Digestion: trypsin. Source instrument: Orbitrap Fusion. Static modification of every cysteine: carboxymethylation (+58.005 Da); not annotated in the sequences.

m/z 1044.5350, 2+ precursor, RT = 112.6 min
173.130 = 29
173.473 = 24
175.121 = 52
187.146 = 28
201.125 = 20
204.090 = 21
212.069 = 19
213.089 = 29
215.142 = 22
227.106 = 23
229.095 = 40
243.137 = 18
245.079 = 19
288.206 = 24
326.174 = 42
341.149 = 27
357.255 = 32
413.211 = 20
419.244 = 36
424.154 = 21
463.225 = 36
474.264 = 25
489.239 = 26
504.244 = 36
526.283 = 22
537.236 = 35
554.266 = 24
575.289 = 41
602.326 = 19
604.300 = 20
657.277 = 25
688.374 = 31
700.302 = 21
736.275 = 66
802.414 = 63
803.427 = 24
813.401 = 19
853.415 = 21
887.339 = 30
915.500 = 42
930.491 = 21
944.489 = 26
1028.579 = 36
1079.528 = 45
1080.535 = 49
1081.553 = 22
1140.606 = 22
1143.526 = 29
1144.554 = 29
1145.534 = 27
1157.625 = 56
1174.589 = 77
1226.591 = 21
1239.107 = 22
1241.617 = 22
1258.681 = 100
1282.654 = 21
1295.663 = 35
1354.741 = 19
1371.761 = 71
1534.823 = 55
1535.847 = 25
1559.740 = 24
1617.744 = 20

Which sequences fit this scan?
NNPDLYLTELLNLAENNK
Estimated confidence: 0.99

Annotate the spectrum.
y11 (1258.681); y12 (1371.761); y7 (802.414); y10 (1157.625); y13 (1534.823); PDL internal (326.174); y8 (915.500); y5 (575.289); b2 (229.095); y9 (1028.579); y4 (504.244); b5-NH3 (537.236); y6 (688.374); PDLY internal (489.239); b5 (554.266); y10-NH3 (1140.606); y16 2+ (930.491); b6-NH3 (700.302); b4-NH3 (424.154); PDLYL internal (602.326); b7-NH3 (813.401); y12-NH3 (1354.741); b2-NH3 (212.069)

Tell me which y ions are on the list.
y4, y5, y6, y7, y8, y9, y10, y11, y12, y13 and y16.

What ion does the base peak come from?
The annotation at m/z 1258.681 is y11, which stands for the last 11 residues (TELLNLAENNK), charge 1+.

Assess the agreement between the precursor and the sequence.
Theoretical m/z 1044.5340; mass error +0.9 ppm.